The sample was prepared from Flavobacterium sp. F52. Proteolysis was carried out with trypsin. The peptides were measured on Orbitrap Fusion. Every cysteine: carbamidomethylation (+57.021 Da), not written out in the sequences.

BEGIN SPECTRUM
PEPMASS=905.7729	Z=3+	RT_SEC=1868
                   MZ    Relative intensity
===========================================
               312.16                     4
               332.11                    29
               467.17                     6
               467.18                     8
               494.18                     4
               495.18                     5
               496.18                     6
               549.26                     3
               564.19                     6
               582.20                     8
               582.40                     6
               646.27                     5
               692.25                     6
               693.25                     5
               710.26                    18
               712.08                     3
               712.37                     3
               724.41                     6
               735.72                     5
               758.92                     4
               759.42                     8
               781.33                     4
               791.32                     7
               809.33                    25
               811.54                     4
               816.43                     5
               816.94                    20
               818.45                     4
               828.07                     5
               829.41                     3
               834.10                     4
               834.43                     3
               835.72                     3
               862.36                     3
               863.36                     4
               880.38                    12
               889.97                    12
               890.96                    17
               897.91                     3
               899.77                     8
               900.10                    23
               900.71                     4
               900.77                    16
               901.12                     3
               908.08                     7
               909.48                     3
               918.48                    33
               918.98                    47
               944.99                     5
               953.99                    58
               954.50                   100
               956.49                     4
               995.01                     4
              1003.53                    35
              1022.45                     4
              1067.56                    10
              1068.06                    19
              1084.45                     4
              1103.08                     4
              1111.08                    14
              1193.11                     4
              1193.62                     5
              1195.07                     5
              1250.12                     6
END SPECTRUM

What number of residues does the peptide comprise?
Number of residues: 25.

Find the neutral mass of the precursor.
2714.297 Da [(m/z − 1.00728) × 3].

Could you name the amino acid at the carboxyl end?
K (lysine).

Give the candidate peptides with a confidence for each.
{"SEDYSQVAGFDAGADDYITKPIKPK": "very high, 99%"}

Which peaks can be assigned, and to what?
954.50 = y18++ isotope, 953.99 = y18++, 918.98 = y17++ isotope, 1003.53 = y19++, 918.48 = y17++, 332.11 = b3+, 809.33 = b7+, 900.10 = prec-NH3+++, 1068.06 = y20++ isotope, 710.26 = b6+, 1111.08 = y21++, 889.97 = y16++, 880.38 = b8+, 1067.56 = y20++, 467.18 = a4+, 899.77 = prec-H2O+++, 582.20 = b5+, 759.42 = y14++ isotope, 791.32 = b7-H2O+, 564.19 = b5-H2O+, 692.25 = b6-H2O+, 582.40 = y5+, 1250.12 = y23++, 944.99 = y18-H2O++, 495.18 = b4+, 816.43 = y15++, 693.25 = b6-NH3+, 758.92 = y14++, 995.01 = y19-NH3++, 811.54 = y7+, 781.33 = a7+, 1084.45 = b10+, 494.18 = int(DYSQ), 863.36 = b8-H2O+ isotope, 862.36 = b8-H2O+, 909.48 = y17-H2O++

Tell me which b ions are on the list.
b3, b4, b5, b6, b7, b8 and b10.